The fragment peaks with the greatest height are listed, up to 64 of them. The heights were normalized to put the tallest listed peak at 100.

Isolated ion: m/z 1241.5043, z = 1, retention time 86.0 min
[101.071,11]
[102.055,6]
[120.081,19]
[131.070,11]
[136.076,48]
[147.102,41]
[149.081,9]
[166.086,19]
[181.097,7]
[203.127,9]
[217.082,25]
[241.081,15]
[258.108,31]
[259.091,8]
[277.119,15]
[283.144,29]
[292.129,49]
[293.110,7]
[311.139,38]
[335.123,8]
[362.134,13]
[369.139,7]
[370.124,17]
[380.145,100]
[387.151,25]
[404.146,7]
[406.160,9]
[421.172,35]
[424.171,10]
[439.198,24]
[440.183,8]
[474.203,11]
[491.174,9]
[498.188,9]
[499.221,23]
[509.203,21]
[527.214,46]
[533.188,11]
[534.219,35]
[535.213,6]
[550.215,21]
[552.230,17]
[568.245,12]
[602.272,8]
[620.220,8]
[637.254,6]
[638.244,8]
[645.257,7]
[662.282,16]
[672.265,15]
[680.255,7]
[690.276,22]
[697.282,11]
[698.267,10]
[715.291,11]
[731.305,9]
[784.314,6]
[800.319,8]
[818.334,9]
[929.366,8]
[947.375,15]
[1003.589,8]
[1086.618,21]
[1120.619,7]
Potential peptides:
  SEYFYQEEF (99%)
Formula: C59H72N10O20; Mass error: +3.7 ppm; Explained intensity: 76%; Cleavages seen: 7 of 8; Protein match: Nuclear pore complex protein Nup205 (NUP205, Q92621); Position in protein: 379-387; Protein's organism: Homo sapiens; Measured neutral mass: 1240.497 Da; Residues whose order the peaks leave open: S1-E2
Assignments:
101.071 imm Q
102.055 imm E
120.081 imm F
136.076 imm Y
166.086 y1
217.082 b2
241.081 int. EE-H2O
258.108 int. QE
259.091 int. EE
277.119 y2-H2O
283.144 int. YF-CO
292.129 int. YQ
293.110 int. EY
311.139 int. YF
369.139 int. QEE-H2O
380.145 b3
387.151 int. QEE
406.160 y3-H2O
421.172 int. YQE
424.171 y3
439.198 int. FYQ
440.183 int. EYF
474.203 int. YFY
499.221 a4
509.203 b4-H2O
527.214 b4
534.219 y4-H2O
550.215 int. YQEE
552.230 y4
662.282 a5
672.265 b5-H2O
690.276 b5
697.282 y5-H2O
698.267 y5-NH3
715.291 y5
800.319 b6-H2O
818.334 b6
929.366 b7-H2O
947.375 b7

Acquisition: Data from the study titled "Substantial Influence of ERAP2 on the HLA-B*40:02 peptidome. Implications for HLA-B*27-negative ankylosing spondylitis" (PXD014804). Sample from Homo sapiens. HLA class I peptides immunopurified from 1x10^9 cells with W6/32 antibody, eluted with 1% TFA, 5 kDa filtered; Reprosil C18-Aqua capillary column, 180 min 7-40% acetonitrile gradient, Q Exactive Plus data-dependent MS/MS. Protease: none. Fragmentation: HCD.